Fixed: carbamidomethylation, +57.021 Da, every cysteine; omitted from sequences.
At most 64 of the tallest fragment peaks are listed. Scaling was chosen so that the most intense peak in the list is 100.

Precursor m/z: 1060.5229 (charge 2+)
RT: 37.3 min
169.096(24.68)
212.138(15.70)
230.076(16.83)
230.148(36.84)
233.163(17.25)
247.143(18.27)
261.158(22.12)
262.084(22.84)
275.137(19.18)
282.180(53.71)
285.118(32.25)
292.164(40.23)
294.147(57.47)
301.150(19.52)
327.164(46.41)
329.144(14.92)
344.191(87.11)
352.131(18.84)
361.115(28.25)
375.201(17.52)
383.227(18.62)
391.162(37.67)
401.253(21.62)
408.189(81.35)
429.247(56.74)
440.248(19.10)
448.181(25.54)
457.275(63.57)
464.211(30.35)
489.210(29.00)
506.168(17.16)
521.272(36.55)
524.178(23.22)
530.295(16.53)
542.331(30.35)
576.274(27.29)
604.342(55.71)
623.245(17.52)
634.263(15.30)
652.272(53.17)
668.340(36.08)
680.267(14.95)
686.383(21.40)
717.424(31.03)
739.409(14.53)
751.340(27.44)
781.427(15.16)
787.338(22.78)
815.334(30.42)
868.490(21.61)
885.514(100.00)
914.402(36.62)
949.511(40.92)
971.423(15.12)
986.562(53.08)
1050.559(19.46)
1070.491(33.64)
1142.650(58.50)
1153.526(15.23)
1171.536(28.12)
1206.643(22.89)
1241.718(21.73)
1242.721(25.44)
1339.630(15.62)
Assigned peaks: 294.15 = y2 +M(+15.99)K; 408.19 = y3 +N; 521.27 = y4 +I; 668.34 = y5 +F; 781.43 = y6 +L; 949.51 = y8 +PA; 1050.56 = y9 +T; 1206.64 = y11 +GV; 292.16 = b2 +YK; 464.21 = b4 +GD; 652.27 = b6 +GM; 815.33 = b7 +Y; 914.40 = b8 +V; 971.42 = b9 +G; 1070.49 = b10 +V; 1171.54 = b11 +T; 1339.63 = b13 +PA; 230.15 = y2-CH4SO; 344.19 = y3-CH4SO; 391.16 = y3-NH3; 457.28 = y4-CH4SO; 604.34 = y5-CH4SO; 717.42 = y6-CH4SO; 885.51 = y8-CH4SO; 986.56 = y9-CH4SO; 1142.65 = y11-CH4SO; 1241.72 = y12-CH4SO; 275.14 = b2-NH3; 634.26 = b6-H2O; 1153.53 = b11-H2O; 787.34 = a7; 230.08 = int. GDG; 282.18 = int. PAL; 301.15 = int. KGD; 352.13 = int. GMY; 361.12 = int. GDGM; 375.20 = int. FIN; 383.23 = int. TPAL; 429.25 = int. PALF; 542.33 = int. PALFI; 1242.72 = y12-CH4SO isotope
Best candidate: YKGDGMYVGVTPALFINM(+15.99)K
Estimated confidence: 0.99
Also possible: -
Theoretical neutral mass: 2119.0482 Da; Mass error: -8.0 ppm; Explained intensity: 75%; Bond coverage: 13 of 18; Source protein: Outer membrane protein beta-barrel domain-containing protein (Fjoh_1517, A5FJR6); Residues: 131-149; Species: Flavobacterium johnsoniae; Precursor neutral mass: 2119.031 Da; Order not shown by the fragments: Y1-K2, G3-D4, G5-M6, P12-A13, M18-K19

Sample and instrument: Organism(s): Flavobacterium johnsoniae UW101. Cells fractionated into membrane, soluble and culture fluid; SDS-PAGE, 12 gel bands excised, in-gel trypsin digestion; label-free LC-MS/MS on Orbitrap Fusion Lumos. The peptides come from proteins digested with trypsin. For these measurements the instrument was Orbitrap Fusion Lumos.